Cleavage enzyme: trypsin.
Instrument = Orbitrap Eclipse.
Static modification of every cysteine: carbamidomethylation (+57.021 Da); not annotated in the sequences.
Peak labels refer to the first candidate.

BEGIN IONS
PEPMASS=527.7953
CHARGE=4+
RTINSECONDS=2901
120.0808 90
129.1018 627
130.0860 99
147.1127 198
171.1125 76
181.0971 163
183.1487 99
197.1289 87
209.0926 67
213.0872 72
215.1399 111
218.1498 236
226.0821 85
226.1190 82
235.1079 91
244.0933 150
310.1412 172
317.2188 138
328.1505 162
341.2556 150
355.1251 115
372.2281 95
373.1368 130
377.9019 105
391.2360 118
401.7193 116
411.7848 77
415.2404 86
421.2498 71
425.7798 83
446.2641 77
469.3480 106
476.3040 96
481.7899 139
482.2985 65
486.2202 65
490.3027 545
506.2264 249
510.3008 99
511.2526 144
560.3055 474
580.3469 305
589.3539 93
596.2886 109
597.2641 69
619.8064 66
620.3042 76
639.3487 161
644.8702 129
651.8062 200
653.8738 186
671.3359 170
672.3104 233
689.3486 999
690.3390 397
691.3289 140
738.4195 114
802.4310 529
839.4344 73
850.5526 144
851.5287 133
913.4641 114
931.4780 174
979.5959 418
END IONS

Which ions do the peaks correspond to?
y6	689.3486
y1-H2O	129.1018
b9^2+	490.3027
y7	802.4310
y5	560.3055
b9	979.5959
b11-H2O^2+	580.3469
y2	218.1498
y1	147.1127
b12^2+	653.8738
y8	931.4780
int. EPT-H2O	310.1412
y6-H2O	671.3359
int. EPT	328.1505
int. EN	244.0933
b3	341.2556
b8	850.5526
int. PQGVE	511.2526
b9-NH3^2+	481.7899
y3	317.2188
int. ENE	373.1368
b12-H2O^2+	644.8702
y7^2+	401.7193
int. ENE-H2O	355.1251
y8-H2O	913.4641
b4	469.3480
y1-NH3	130.0860
b11^2+	589.3539
int. EN-H2O	226.0821
b8^2+	425.7798
int. PQ	226.1190
y4	446.2641
int. VA	171.1125
int. EIEN	486.2202

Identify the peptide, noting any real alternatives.
KIVKPQGVEPTEIENEVAK
Posterior probability: 0.99
Alternative assignments: nothing close

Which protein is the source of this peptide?
40S ribosomal protein S7 (RPS7, A0A125YZ19), residues 7 to 25.